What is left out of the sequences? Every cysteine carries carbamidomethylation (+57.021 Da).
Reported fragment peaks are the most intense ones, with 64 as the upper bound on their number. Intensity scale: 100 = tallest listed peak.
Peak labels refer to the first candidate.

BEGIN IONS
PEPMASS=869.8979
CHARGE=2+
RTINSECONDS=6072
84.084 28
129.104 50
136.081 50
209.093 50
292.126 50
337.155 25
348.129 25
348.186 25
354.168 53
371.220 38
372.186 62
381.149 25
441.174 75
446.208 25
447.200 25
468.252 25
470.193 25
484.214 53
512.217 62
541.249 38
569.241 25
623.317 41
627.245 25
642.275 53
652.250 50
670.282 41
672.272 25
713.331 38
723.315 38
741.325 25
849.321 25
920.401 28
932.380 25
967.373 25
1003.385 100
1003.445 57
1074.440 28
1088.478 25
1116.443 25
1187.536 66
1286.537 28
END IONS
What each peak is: y1-18 = 129.104 | y3-17 = 372.186 | int STDH = 441.174 | b5 = 512.217 | b6 = 569.241 | y5 = 623.317 | b7 = 670.282 | a8 = 713.331 | b8-18 = 723.315 | b8 = 741.325 | b12 = 1187.536
Interpretation: ASTDHGTAFDIAYQNK
Confidence: 0.90
Modified residues: none | Precursor mass error: -8.4 ppm | Intensity explained: 33% | Backbone bonds with an ion: 6 of 15 | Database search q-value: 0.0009 | Protein: 4-hydroxythreonine-4-phosphate dehydrogenase (pdxA, Q9ZJ28) | Location: 278-293 | Protein's organism: Helicobacter pylori

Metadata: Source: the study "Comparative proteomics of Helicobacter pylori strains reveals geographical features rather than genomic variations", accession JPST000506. The protease used was trypsin.